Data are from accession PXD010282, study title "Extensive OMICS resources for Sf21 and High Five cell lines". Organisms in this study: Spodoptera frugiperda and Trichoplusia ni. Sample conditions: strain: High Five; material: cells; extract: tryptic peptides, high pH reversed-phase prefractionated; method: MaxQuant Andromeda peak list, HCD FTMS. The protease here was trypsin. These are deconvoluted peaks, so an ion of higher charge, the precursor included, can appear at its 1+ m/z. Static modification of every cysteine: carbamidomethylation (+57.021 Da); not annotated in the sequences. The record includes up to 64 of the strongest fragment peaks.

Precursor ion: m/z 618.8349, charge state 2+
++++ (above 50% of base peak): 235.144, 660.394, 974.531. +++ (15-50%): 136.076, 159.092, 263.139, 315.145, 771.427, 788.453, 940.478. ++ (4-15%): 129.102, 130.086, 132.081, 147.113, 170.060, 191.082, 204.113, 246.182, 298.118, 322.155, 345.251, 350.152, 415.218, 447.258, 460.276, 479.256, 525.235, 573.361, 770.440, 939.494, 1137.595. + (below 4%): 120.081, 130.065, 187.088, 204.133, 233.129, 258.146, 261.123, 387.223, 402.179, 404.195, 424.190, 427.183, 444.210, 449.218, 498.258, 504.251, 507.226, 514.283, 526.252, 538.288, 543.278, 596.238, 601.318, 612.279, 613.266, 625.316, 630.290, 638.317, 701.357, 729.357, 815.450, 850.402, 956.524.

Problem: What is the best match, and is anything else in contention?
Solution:
* VYWQSLDVVK | almost certain

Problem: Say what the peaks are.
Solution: 129.102 is y1-H2O | 130.086 is y1-NH3 | 136.076 is Imm-Y | 147.113 is y1 | 159.092 is Imm-W | 235.144 is a2 | 246.182 is y2 | 263.139 is b2 | 315.145 is int(WQ) | 322.155 is int(YW-CO) | 345.251 is y3 | 350.152 is int(YW) | 402.179 is int(WQS) | 415.218 is int(SLDV) | 444.210 is int(QSLD) | 449.218 is b3 | 460.276 is y4 | 479.256 is y8-NH3++ | 573.361 is y5 | 660.394 is y6 | 770.440 is y7-H2O | 771.427 is y7-NH3 | 788.453 is y7 | 956.524 is y8-H2O | 974.531 is y8 | 1137.595 is y9

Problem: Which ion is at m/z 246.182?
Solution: For m/z 246.182, the assignment is y2: the last 2 residues (VK), charge 1+.

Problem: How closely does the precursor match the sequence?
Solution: The mass error is +0.2 ppm, as the calculated m/z is 618.8348.